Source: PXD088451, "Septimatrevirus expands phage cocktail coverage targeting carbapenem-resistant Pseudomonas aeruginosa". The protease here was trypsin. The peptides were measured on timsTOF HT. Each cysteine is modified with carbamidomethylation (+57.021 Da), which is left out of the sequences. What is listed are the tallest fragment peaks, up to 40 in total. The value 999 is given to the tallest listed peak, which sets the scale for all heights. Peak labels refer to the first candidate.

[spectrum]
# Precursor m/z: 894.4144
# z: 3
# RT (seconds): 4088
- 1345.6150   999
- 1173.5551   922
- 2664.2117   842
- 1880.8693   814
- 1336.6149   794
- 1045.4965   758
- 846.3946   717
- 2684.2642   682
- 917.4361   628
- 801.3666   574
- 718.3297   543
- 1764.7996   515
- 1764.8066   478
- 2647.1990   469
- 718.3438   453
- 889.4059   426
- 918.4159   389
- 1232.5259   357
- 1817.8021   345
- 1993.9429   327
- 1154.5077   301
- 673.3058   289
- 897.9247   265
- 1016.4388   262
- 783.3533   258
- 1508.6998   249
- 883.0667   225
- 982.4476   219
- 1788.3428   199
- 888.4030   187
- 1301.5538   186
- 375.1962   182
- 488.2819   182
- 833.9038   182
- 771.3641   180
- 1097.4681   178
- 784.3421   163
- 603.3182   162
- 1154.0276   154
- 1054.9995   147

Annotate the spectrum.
{"375.20": "y3", "488.28": "y4", "603.32": "y5", "718.33": "y6", "846.39": "y7", "917.44": "y8", "1045.50": "y9", "1173.56": "y10", "1336.61": "y11", "1880.87": "y16", "1993.94": "y17", "801.37": "b7", "888.40": "b8", "1232.53": "b11", "1345.62": "b12", "1508.70": "b13", "1764.80": "b15", "783.35": "b7-H2O", "784.34": "b7-NH3", "1817.80": "b16-H2O"}

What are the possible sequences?
ETVDENLSESQLYQQAQDDLNNK 99%

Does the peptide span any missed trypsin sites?
Count: 0.

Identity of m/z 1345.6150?
The peak at m/z 1345.6150 is b12: the first 12 residues (ETVDENLSESQL), charge 1+.

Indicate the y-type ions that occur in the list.
y3, y4, y5, y6, y7, y8, y9, y10, y11, y16 and y17.